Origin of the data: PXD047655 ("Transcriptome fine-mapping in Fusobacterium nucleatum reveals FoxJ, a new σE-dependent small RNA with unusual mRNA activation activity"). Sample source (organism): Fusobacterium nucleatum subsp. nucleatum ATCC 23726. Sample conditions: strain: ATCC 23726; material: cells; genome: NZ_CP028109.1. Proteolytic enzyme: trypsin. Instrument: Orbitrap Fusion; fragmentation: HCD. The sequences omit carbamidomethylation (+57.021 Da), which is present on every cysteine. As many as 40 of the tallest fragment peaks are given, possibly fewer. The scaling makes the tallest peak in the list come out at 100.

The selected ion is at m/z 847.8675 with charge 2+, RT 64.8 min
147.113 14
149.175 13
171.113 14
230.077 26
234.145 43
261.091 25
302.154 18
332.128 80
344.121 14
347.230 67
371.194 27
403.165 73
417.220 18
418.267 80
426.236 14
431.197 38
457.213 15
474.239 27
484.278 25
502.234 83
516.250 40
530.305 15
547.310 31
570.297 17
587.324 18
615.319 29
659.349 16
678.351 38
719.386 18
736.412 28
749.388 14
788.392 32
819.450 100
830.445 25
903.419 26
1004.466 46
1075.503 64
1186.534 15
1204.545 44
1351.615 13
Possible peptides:
  DNNFEATDEELNQR, 99%
Molecular formula: C68H103N21O30 | Explained intensity: 24% | Bonds covered: 10 of 13 | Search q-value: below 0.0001 | Protein: Trigger factor (tig, Q8R5Z2) | Residues: 366-379 | Species: Fusobacterium nucleatum | Precursor neutral mass: 1693.720 Da | Stretches of unproven order: D1-N2, N12-R14
Peak assignments:
147.113 14 n/a
149.175 13 n/a
171.113 14 n/a
230.077 26 b2
234.145 43 n/a
261.091 25 n/a
302.154 18 n/a
332.128 80 n/a
344.121 14 b3
347.230 67 n/a
371.194 27 n/a
403.165 73 n/a
417.220 18 y3
418.267 80 n/a
426.236 14 n/a
431.197 38 n/a
457.213 15 n/a
474.239 27 n/a
484.278 25 n/a
502.234 83 n/a
516.250 40 n/a
530.305 15 y4
547.310 31 n/a
570.297 17 n/a
587.324 18 n/a
615.319 29 n/a
659.349 16 y5
678.351 38 n/a
719.386 18 n/a
736.412 28 n/a
749.388 14 n/a
788.392 32 y6
819.450 100 n/a
830.445 25 n/a
903.419 26 y7
1004.466 46 y8
1075.503 64 y9
1186.534 15 y10-H2O
1204.545 44 y10
1351.615 13 y11